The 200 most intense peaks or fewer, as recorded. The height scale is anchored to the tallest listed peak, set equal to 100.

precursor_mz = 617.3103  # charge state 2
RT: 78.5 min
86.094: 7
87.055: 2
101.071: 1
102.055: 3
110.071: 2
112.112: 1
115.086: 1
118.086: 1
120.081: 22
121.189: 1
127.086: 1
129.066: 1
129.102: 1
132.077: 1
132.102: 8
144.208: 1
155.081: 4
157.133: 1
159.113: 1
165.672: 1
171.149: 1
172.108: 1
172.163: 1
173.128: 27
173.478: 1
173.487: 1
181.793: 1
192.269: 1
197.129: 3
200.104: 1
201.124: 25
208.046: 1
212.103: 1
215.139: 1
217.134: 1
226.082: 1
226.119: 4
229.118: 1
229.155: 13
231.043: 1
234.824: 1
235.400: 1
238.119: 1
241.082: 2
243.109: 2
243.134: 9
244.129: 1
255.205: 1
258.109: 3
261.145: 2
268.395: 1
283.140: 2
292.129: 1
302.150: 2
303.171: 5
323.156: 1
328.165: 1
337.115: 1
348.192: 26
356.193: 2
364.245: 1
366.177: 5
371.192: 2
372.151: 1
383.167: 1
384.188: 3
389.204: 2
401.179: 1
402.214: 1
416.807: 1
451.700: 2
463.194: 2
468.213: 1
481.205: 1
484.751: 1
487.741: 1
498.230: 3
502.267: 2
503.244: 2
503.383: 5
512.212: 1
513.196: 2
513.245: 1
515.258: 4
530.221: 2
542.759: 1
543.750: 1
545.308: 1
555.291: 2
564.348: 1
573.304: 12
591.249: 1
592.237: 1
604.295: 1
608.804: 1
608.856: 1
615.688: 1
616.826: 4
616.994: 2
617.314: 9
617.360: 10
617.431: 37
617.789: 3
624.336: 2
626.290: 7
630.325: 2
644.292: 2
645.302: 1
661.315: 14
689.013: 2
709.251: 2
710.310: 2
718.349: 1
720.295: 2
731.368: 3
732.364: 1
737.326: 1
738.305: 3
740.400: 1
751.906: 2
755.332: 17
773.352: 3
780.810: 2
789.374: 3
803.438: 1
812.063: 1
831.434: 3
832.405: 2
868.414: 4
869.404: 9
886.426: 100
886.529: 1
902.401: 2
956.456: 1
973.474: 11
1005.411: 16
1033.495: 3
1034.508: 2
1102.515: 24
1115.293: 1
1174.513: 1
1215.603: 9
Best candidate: SIFPGAGTNQEL, probability 99%
Modifications: none
Formula: C54H84N14O19
Intensity explained: 61%
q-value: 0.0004
Taxon: Homo sapiens
Assigned peaks:
  86.094 Imm-L/I
  87.055 Imm-N
  101.071 Imm-Q
  102.055 Imm-E
  120.081 Imm-F
  127.086 int. PG-CO
  129.066 int. GA
  132.102 y1
  155.081 int. PG
  173.128 a2
  201.124 b2
  226.119 int. PGA
  243.109 int. NQ
  243.134 y2-H2O
  258.109 int. QE
  261.145 y2
  283.140 int. PGAG
  302.150 int. FPG
  348.192 b3
  371.192 y3-H2O
  372.151 int. NQE
  384.188 int. PGAGT
  389.204 y3
  401.179 int. GTNQ
  498.230 int. PGAGTN
  502.267 b5
  503.244 y4
  545.308 a6
  555.291 b6-H2O
  573.304 b6
  604.295 y5
  617.314 parent^2
  630.325 b7
  644.292 y6-NH3
  661.315 y6
  731.368 b8
  789.374 y8
  868.414 y9-H2O
  869.404 y9-NH3
  886.426 y9
  956.456 b10-NH3
  973.474 b10
  1033.495 y10
  1102.515 b11

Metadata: The sample derives from Homo sapiens. Experimental condition: run type: fraction series; strain: SK-N-MC expressing HLA-A*02:01; material: cells; health: Ewing sarcoma; treatment: untreated; extract: HLA class I peptides (bb7.2 immunoprecipitation); fraction: 2. No digest: the peptides were measured without adding a protease. Instrument: Orbitrap Fusion.